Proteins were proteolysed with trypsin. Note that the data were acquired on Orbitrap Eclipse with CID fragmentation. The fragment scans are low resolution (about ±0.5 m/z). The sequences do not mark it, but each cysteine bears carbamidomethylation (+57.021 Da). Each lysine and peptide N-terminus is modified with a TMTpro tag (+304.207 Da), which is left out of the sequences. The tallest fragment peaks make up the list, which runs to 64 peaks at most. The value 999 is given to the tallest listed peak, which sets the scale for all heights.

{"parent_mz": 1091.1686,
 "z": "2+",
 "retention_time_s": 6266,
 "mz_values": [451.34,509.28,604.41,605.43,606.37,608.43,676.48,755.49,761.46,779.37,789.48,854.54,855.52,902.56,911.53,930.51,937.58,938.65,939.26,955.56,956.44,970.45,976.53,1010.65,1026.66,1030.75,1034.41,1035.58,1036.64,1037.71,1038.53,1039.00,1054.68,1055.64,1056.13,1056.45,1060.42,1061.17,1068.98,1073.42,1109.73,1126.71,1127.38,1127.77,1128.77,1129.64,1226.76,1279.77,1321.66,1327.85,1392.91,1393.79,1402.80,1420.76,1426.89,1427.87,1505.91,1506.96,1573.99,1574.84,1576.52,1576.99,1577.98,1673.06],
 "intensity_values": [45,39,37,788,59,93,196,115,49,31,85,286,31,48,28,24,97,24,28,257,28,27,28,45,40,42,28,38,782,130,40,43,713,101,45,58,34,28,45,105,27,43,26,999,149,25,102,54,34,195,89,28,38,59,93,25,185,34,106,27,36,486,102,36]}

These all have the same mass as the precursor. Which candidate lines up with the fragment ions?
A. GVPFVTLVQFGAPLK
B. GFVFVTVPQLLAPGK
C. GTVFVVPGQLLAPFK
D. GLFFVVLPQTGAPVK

The answer is B. Ion matches (b and y): 3 for A, 22 for B, 2 for C and 1 for D.

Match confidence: firm, 99%
Annotated peaks:
451.34	y1
509.28	b2
605.43	y3
606.37	y3 13C
608.43	b3
676.48	y4
755.49	b4
789.48	y5
854.54	b5
855.52	b5 13C
902.56	y6
937.58	b6-H2O
938.65	b6-H2O 13C
955.56	b6
956.44	b6 13C
1026.66	a7
1030.75	y7
1036.64	b7-H2O
1037.71	b7-H2O 13C
1054.68	b7
1055.64	b7 13C
1109.73	y8-H2O
1127.77	y8
1128.77	y8 13C
1226.76	y9
1279.77	b9
1327.85	y10
1392.91	b10
1393.79	b10 13C
1426.89	y11
1427.87	y11 13C
1505.91	b11
1506.96	b11 13C
1573.99	y12
1574.84	y12 13C
1576.99	b12
1577.98	b12 13C
1673.06	y13